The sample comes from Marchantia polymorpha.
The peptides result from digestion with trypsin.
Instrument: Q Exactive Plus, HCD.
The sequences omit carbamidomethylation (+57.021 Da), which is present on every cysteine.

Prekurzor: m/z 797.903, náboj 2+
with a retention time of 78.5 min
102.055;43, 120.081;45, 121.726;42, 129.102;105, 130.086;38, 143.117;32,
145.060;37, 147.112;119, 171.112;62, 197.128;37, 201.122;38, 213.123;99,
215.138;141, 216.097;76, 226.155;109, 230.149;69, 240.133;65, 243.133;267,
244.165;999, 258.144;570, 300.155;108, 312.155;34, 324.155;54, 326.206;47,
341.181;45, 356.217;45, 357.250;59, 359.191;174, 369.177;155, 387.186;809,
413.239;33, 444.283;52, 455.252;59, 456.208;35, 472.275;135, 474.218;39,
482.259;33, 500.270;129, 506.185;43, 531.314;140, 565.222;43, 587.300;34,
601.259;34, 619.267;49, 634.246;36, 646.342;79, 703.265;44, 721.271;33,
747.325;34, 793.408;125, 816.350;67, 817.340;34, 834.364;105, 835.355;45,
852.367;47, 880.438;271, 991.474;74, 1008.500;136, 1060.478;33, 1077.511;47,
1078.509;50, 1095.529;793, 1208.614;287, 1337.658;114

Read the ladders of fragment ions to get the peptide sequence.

Charge 2+ and m/z 797.903 put the neutral mass of the precursor at 1593.791 Da.

The y series goes from the C-terminus, and its starting value is water plus a proton (19.018):
y1 147.112: +128.094 = K
y2 244.165: +97.053 = P
y3 357.250: +113.085 = L/I
y4 444.283: +87.033 = S
y5 531.314: +87.031 = S
y6 646.342: +115.028 = D
y7 793.408: +147.066 = F
y8 880.438: +87.030 = S
y9 1008.500: +128.062 = Q
y10 1095.529: +87.029 = S
y11 1208.614: +113.085 = L/I
y12 1337.658: +129.044 = E
Step from the final y ion to the whole peptide (MH+): 257.14 = possibly E + K, or R + T

We read the b series from the N-terminus, starting from a proton (1.007):
b2 145.060: +144.053 = possibly G + S
b3 258.144: +113.084 = L/I
b4 387.186: +129.042 = E
b5 500.270: +113.084 = L/I
b6 587.300: +87.030 = S

Reading, N- to C-terminus: (144.053 Da)LELSQSFDSSLPK (unresolved stretches are given as masses). Each L may be isoleucine.

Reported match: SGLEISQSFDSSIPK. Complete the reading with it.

SG accounts for the 144.053 gap (calc. 144.053).
Peptide mass: 1593.789 Da (calculated).

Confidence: 99%
Ions assigned: 102.055: imm E | 120.081: imm F | 129.102: y1-H2O | 130.086: y1-NH3 | 143.117: internal GL-CO | 145.060: b2 | 147.112: y1 | 171.112: internal GL | 201.122: internal IS | 215.138: internal LE-CO | 216.097: internal SQ | 226.155: y2-H2O | 230.149: a3 | 240.133: b3-H2O | 243.133: internal LE | 244.165: y2 | 258.144: b3 | 300.155: internal GLE | 356.217: internal LEI | 357.250: y3 | 359.191: a4 | 369.177: b4-H2O | 387.186: b4 | 413.239: internal GLEI | 444.283: y4 | 472.275: a5 | 482.259: b5-H2O | 500.270: b5 | 531.314: y5 | 587.300: b6 | 646.342: y6 | 793.408: y7 | 880.438: y8 | 991.474: y9-NH3 | 1008.500: y9 | 1077.511: y10-H2O | 1078.509: y10-NH3 | 1095.529: y10 | 1208.614: y11 | 1337.658: y12